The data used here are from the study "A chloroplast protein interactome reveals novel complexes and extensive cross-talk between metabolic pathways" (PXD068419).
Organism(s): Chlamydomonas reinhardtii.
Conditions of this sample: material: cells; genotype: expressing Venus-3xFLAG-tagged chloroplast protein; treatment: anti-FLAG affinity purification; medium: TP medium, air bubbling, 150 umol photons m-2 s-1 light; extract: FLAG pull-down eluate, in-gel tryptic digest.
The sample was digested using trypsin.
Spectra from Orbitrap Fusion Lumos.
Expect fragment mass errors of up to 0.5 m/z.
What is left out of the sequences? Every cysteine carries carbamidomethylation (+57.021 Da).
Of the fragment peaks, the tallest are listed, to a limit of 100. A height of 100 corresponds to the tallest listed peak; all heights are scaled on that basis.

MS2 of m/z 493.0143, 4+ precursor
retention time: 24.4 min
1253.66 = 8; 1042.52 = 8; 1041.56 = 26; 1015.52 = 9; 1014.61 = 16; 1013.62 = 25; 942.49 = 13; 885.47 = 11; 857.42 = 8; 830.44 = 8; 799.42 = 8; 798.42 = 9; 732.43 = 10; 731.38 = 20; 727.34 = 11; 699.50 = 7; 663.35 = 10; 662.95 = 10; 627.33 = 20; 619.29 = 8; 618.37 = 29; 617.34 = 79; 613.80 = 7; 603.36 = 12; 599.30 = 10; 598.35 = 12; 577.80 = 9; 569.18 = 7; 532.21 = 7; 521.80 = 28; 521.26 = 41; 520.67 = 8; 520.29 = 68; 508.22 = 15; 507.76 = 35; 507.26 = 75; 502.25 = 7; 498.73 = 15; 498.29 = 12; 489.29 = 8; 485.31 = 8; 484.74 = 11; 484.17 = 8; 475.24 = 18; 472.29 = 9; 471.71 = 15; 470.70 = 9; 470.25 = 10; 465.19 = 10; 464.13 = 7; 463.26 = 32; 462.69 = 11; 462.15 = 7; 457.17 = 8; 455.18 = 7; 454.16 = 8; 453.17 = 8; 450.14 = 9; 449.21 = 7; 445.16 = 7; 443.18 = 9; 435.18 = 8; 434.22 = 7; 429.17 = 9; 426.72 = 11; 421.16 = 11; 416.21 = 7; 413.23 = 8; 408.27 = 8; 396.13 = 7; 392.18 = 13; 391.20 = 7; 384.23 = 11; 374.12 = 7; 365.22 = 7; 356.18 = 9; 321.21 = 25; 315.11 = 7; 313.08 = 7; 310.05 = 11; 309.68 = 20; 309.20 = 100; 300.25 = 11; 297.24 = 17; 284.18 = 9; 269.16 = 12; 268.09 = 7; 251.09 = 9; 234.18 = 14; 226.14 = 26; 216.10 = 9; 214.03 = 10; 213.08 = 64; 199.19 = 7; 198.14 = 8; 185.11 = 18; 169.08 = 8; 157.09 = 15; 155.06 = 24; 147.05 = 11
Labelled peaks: 147.05 y1 +K, 234.18 y2 +S, 321.21 y3 +S, 392.18 y4 +A, 463.26 y5 +A, 520.29 y6 +G, 617.34 y7 +P, 309.20 y7^2+, 416.21 y9^2+ +DV, 185.11 b2 +AI, 470.25 b4 +RE, 598.35 b5 +K, 727.34 b6 +E, 798.42 b7 +A, 885.47 b8 +S, 942.49 b9 +G, 1041.56 b10 +V, 1253.66 b12 +PD, 627.33 b12^2+, 216.10 y2-H2O, 374.12 y4-H2O, 445.16 y5-H2O, 502.25 y6-H2O, 157.09 a2, 464.13 y5 M+1, 618.37 y7 M+1, 1042.52 b10 M+1
Top candidate: AIREKEASGVPDVPGAASSK (confidence 0.99)
Theoretical neutral mass: 1968.0276 Da | Mass error: +0.2 ppm | Share of listed intensity explained: 38% | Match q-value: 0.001 | Precursor neutral mass: 1968.028 Da | Order not shown by the fragments: A1-I2, R3-E4